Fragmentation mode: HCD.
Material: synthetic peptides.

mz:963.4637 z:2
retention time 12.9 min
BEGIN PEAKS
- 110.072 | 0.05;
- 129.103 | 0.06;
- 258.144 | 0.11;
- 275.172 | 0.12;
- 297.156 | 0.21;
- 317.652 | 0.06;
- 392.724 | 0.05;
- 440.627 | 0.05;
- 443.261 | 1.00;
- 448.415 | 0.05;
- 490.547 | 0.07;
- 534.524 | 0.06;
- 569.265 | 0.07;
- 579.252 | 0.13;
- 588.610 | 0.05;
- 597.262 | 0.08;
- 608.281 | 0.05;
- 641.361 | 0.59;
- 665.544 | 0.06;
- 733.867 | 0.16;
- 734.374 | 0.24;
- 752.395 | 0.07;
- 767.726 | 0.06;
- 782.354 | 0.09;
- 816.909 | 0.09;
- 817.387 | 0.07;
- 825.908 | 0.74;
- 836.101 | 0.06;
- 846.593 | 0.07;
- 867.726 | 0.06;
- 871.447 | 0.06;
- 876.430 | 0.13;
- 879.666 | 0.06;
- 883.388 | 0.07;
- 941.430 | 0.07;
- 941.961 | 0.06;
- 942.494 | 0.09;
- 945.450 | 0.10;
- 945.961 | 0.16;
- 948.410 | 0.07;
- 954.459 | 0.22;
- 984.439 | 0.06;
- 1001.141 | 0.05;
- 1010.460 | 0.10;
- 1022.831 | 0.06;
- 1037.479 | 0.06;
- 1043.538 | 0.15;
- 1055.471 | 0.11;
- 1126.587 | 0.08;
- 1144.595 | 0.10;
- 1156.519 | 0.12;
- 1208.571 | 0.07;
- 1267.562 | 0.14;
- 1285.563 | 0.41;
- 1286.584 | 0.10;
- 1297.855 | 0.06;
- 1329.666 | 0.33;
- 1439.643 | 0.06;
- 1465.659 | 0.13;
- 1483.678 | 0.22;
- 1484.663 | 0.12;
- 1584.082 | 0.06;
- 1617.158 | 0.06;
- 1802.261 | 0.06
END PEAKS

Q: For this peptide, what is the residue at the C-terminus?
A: That is lysine (K).

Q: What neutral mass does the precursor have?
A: With 1.00728 as the proton mass, (m/z − 1.00728) × 2 = 1924.913 Da.

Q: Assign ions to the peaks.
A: y2 +QK (275.172), y4 +PA (443.261), y6 +PT (641.361), y8 +TE (871.447), y9 +A (942.494), y10 +T (1043.538), y11 +T (1144.595), y13 +GQ (1329.666), y14^2 +H (733.867), y16^2 +PS (825.908), y17^2 +T (876.430), b6 (597.262), b8 +GQ (782.354), b9 +T (883.388), b10 +T (984.439), b11 +A (1055.471), b12 +T (1156.519), b13 +E (1285.563), b15 +PT (1483.678), y1-H2O (129.103), y2-NH3 (258.144), y7-H2O (752.395), y11-H2O (1126.587), y16-H2O^2 (816.909), b6-H2O (579.252), b11-H2O (1037.479), b13-H2O (1267.562), b15-H2O (1465.659), b17-H2O^2 (817.387), a6 (569.265), prec-H2O^2 (954.459), internal PAQ (297.156), internal PSHGQT (608.281), imm. H (110.072), y14^2 isotope (734.374)

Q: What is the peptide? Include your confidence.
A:
- SSTPSHGQTTATEPTPAQK (prob. 0.99)

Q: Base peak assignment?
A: The ion y4 accounts for m/z 443.261: the last 4 residues (PAQK), charge 1+.

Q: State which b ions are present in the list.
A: b6, b8, b9, b10, b11, b12, b13 and b15.